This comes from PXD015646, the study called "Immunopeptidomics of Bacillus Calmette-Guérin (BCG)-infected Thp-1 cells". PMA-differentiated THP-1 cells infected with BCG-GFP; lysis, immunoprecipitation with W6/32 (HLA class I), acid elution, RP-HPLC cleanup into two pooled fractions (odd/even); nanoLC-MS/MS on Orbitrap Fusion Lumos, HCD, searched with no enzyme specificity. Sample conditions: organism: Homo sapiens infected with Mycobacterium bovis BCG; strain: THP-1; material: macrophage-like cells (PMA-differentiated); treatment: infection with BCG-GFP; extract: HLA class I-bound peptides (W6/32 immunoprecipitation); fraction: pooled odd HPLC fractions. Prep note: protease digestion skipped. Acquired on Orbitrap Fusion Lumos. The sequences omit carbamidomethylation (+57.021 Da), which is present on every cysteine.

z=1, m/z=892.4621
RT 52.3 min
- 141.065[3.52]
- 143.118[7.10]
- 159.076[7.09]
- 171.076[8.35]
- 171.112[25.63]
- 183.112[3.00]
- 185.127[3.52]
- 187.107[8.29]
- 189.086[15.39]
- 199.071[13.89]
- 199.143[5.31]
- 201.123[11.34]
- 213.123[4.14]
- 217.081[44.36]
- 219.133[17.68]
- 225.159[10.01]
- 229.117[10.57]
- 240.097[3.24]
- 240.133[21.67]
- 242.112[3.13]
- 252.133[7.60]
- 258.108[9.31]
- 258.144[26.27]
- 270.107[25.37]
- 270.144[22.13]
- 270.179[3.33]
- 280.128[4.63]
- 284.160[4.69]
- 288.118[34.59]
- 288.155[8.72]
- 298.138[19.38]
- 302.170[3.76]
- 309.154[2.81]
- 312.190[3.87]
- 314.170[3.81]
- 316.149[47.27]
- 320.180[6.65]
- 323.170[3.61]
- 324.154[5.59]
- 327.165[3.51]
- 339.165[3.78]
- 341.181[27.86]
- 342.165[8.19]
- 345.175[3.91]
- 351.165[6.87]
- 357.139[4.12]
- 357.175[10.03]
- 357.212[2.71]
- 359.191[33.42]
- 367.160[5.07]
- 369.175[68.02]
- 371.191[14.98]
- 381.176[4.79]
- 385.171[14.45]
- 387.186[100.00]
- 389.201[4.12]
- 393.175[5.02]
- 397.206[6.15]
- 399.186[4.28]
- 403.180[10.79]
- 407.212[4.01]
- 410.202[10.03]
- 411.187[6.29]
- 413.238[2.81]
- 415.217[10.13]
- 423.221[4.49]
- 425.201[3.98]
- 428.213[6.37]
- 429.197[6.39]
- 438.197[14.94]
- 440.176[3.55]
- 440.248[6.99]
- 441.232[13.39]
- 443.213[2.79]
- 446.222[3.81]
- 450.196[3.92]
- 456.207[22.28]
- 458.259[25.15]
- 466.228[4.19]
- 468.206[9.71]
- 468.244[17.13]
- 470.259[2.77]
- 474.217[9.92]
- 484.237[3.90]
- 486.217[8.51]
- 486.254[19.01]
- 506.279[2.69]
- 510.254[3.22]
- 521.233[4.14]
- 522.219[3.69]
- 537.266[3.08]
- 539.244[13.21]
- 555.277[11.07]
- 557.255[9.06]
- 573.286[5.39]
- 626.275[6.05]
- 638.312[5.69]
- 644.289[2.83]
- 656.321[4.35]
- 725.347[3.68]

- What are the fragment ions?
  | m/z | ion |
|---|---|
| 219.133 | y2 +SL |
| 320.180 | y3 +T |
| 407.212 | y4 +S |
| 506.279 | y5 +V |
| 171.112 | b2 +VA |
| 258.144 | b3 +S |
| 387.186 | b4 +E |
| 486.254 | b5 +V |
| 573.286 | b6 +S |
| 201.123 | y2-H2O |
| 302.170 | y3-H2O |
| 389.201 | y4-H2O |
| 369.175 | b4-H2O |
| 468.244 | b5-H2O |
| 555.277 | b6-H2O |
| 656.321 | b7-H2O |
| 143.118 | a2 |
| 359.191 | a4 |
| 458.259 | a5 |
| 270.107 | int(ASE-H2O) |
| 270.144 | int(VST-H2O) |
| 288.118 | int(ASE) |
| 288.155 | int(VST) |
| 298.138 | int(SEV-H2O) |
| 316.149 | int(SEV) |
| 403.180 | int(SEVS) |

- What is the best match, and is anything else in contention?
  1) VASEVSTSL: 95%